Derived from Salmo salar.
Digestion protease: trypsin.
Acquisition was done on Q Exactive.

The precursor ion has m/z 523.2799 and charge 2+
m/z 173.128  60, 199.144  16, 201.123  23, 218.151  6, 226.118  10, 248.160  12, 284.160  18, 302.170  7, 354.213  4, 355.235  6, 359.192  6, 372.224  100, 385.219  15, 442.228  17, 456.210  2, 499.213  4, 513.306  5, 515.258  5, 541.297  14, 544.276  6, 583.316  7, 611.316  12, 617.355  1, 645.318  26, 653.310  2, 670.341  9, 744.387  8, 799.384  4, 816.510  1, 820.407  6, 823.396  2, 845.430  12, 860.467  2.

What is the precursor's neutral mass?
1044.545 Da, obtained as 2 × (m/z − 1.00728).

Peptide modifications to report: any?
Negative.

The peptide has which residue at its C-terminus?
Lysine [K].

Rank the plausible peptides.
* SLTVTGDPGAK [0.99]

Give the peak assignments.
173.128  a2
201.123  b2
218.151  y2
226.118  internal PGA
284.160  b3-H2O
302.170  b3
354.213  y4-H2O
359.192  internal TVTG
372.224  y4
541.297  b6-H2O
544.276  y6
645.318  y7
744.387  y8
845.430  y9

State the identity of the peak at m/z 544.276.
The ion y6 gives the peak at m/z 544.276; it corresponds to the last 6 residues (GDPGAK), charge 1+.

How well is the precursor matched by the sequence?
With a calculated m/z of 523.2798, the error comes to +0.1 ppm.